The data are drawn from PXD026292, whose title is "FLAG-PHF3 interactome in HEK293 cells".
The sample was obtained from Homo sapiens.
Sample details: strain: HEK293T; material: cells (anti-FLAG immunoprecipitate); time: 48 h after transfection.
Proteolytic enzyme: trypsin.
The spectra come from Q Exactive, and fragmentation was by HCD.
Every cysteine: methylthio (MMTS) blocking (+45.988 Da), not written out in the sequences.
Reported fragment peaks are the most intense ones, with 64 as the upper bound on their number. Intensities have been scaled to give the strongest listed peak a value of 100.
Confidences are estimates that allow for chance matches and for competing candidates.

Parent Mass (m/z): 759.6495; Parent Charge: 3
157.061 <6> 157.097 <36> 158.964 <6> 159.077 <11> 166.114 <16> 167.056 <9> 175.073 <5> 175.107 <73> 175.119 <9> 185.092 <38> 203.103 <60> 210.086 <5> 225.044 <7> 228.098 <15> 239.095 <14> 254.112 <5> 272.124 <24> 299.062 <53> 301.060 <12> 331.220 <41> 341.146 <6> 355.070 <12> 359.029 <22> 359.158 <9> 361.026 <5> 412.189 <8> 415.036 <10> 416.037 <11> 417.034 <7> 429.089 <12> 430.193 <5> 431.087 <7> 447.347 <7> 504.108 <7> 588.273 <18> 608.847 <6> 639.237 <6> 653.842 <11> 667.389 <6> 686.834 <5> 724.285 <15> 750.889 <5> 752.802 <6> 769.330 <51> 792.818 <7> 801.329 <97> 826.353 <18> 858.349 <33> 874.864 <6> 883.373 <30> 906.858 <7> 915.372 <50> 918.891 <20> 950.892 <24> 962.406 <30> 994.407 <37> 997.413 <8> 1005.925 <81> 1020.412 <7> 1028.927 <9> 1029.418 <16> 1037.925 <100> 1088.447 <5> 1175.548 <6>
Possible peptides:
- TTSSANNPNLM[Oxidation]YQDECDRR, 0.99
Modified residues: oxidation on M11 | Chemical formula: C88H141N29O36S3 | Calculated monoisotopic mass: 2275.9256 Da | Precursor error: +0.5 ppm | Bonds covered: 12 of 18 | Protein match: Probable ATP-dependent RNA helicase DDX17 (DDX17, Q92841) | Protein's organism: Homo sapiens | Neutral mass: 2275.927 Da
Ions assigned:
157.061,SS-H2O internal
159.077,SA internal
166.114,y2++
175.073,SS internal
175.107,a2+
175.119,y1+
185.092,b2-H2O+
203.103,b2+
272.124,b3-H2O+
331.220,y2+
359.158,b4-H2O+
430.193,b5-H2O+
639.237,y9++
724.285,y5+
752.802,y11++
769.330,y12-CH4SO++
792.818,y12-NH3++
801.329,y12++
826.353,y13-CH4SO++
858.349,y13++
883.373,y14-CH4SO++
906.858,y14-NH3++
915.372,y14++
918.891,y15-CH4SO++
950.892,y15++
962.406,y16-CH4SO++
994.407,y16++
1005.925,y17-CH4SO++
1028.927,y17-H2O++
1029.418,y17-NH3++
1037.925,y17++
1088.447,y18++